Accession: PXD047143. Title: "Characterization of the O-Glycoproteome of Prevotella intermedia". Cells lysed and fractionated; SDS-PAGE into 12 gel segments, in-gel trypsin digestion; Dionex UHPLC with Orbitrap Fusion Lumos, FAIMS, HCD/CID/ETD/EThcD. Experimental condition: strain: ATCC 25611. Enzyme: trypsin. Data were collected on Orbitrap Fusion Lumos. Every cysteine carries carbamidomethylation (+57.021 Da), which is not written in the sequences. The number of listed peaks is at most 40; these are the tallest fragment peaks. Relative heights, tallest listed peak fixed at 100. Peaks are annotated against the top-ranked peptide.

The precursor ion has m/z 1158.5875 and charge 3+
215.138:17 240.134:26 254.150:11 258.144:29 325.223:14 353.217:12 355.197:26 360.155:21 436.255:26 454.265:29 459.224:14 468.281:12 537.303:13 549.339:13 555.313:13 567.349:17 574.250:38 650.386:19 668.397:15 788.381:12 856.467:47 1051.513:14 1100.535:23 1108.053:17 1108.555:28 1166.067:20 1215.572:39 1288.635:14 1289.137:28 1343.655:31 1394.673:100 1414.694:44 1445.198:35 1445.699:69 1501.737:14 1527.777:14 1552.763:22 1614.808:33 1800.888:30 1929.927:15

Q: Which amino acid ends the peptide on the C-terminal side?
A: Residue: arginine (R).

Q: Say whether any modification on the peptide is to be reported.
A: Negative.

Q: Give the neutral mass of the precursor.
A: The value is 3472.741 Da, the product of (m/z − 1.00728) and 3.

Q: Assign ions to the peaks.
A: 215.138 (internal-TL), 240.134 (b3-H2O), 258.144 (b3), 353.217 (b4-H2O), 360.155 (internal-PDF), 454.265 (b5-H2O), 459.224 (internal-PDFV), 567.349 (b6-H2O), 574.250 (internal-PDFVD), 668.397 (b7-H2O), 856.467 (y7), 1051.513 (y18++), 1100.535 (y9), 1108.053 (y19++), 1108.555 (y19++ isotope), 1215.572 (y10), 1288.635 (y22++), 1289.137 (y22++ isotope), 1343.655 (y11), 1394.673 (y24++), 1414.694 (y12), 1445.198 (y25++), 1445.699 (y25++ isotope), 1501.737 (y26++), 1527.777 (y13), 1614.808 (y14), 1800.888 (y15), 1929.927 (y16)

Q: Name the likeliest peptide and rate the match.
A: {"VGTLTLTPDFVDITAEWSIAKDEDKTAAFYR": "99%"}

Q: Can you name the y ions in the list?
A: y7, y9, y10, y11, y12, y13, y14, y15, y16, y18, y19, y22, y24, y25 and y26.

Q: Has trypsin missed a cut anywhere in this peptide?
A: Missed after K21 and K25; count 2.